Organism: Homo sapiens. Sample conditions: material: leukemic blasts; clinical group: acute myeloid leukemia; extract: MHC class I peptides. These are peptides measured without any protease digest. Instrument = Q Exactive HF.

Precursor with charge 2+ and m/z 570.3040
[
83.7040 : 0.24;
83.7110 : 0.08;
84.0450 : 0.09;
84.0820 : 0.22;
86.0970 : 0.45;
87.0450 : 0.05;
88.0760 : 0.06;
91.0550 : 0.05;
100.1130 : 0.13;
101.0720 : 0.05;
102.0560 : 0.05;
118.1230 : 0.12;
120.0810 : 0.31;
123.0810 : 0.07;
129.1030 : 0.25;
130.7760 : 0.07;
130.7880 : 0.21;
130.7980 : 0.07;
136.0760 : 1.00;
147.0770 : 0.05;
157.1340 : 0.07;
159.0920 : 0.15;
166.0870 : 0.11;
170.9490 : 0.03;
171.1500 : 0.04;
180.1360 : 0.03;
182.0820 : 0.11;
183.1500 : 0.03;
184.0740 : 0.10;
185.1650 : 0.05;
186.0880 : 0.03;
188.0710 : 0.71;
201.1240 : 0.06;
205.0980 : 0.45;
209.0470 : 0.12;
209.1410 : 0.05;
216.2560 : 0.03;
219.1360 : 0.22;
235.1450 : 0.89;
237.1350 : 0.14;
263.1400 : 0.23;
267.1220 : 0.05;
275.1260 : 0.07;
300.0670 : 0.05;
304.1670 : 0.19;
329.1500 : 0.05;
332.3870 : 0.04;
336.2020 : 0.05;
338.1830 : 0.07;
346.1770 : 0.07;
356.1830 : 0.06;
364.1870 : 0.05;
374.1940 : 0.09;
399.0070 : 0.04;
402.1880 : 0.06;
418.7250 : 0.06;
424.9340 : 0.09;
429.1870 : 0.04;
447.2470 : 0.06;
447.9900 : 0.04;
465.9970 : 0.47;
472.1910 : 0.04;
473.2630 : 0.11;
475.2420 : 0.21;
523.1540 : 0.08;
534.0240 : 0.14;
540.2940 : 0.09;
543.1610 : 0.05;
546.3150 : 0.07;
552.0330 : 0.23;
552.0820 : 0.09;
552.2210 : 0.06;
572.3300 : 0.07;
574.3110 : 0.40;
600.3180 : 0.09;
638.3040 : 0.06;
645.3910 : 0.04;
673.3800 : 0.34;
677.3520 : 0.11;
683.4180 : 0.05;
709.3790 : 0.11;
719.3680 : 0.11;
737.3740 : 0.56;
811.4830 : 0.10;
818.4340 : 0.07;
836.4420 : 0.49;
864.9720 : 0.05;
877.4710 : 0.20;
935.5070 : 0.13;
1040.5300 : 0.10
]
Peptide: VYTVHHVVW
How sure: very strong
Close rivals: n/a
Elemental formula: C56H78N14O12 | Monoisotopic mass: 1138.5924 Da | Precursor error: +0.9 ppm | Explained intensity: 43% | Bonds covered: 8 of 8 | From protein: Microtubule-associated serine/threonine-protein kinase 3 (MAST3, O60307) | Precursor neutral mass: 1138.593 Da | Residues whose order the peaks leave open: none
Assigned peaks:
mz,ion
136.0760,Y immonium
235.1450,a2
737.3740,b6
836.4420,b7
205.0980,y1
263.1400,b2
475.2420,internal TVHH
877.4710,y7
304.1670,y2
159.0920,W immonium
935.5070,b8
709.3790,a6
719.3680,b6-H2O
473.2630,internal VHHV
677.3520,y5
1040.5300,y8
374.1940,internal VHH
540.2940,y4
600.3180,b5
346.1770,b3-H2O
818.4340,b7-H2O
338.1830,internal TVH
418.7250,b7++
336.2020,internal HVV
364.1870,b3